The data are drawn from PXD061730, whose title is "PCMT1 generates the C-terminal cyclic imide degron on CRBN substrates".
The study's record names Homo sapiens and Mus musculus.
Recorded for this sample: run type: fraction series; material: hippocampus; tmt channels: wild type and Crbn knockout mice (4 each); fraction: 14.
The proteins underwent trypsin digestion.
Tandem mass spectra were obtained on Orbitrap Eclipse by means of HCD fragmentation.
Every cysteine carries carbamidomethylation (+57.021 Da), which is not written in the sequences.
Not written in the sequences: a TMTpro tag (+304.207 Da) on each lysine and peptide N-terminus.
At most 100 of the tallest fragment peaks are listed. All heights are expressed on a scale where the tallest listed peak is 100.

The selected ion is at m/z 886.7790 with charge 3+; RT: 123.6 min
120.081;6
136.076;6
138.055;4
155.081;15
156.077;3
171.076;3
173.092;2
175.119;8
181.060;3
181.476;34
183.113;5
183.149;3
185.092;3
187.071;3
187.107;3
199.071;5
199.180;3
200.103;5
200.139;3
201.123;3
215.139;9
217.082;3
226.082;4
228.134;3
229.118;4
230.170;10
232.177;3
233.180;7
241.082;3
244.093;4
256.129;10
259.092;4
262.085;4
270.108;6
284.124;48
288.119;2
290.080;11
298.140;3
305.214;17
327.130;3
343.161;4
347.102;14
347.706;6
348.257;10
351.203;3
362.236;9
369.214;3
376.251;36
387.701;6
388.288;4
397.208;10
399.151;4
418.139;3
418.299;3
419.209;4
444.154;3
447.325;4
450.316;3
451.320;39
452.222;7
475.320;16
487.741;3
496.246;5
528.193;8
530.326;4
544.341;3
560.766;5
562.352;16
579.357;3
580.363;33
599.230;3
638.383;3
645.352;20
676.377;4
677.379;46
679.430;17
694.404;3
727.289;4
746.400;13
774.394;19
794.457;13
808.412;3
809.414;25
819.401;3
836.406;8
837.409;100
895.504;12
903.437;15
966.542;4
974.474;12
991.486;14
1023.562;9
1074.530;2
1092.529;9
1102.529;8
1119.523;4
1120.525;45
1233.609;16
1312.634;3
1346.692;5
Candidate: GLSDCPGELLCEGATDVEK
Probability: 0.99
Next best: none in contention
Mods: only the fixed ones
Elemental formula: C99[13C]14H186N24[15N]4O40S2
Explained intensity: 61%
Bonds covered: 16 of 18
Source protein: Protein WWC2 (Wwc2, Q6NXJ0)
Protein's organism: Mus musculus
Stretches of unproven order: P6-G7, C11-E12
Matched peaks: 451.320 -> y1, 580.363 -> y2, 679.430 -> y3, 794.457 -> y4, 895.504 -> y5, 966.542 -> y6, 1023.562 -> y7, 1312.634 -> y9, 362.236 -> b1, 475.320 -> b2, 562.352 -> b3, 677.379 -> b4, 837.409 -> b5, 991.486 -> b7, 1120.525 -> b8, 1233.609 -> b9, 1346.692 -> b10, 544.341 -> b3-H2O, 819.401 -> b5-H2O, 447.325 -> a2, 809.414 -> a5, 1092.529 -> a8, 155.081 -> internal-PG, 173.092 -> internal-AT, 183.113 -> internal-LS-H2O, 187.071 -> internal-GE, 199.071 -> internal-TD-H2O, 201.123 -> internal-LS, 217.082 -> internal-TD, 229.118 -> internal-VE, 262.085 -> internal-CE-CO, 270.108 -> internal-ATD-H2O, 284.124 -> internal-PGE, 288.119 -> internal-ATD, 290.080 -> internal-CE, 347.102 -> internal-CEG, 397.208 -> internal-PGEL, 418.139 -> internal-CEGA, 444.154 -> internal-CPGE, 305.214 -> tag ion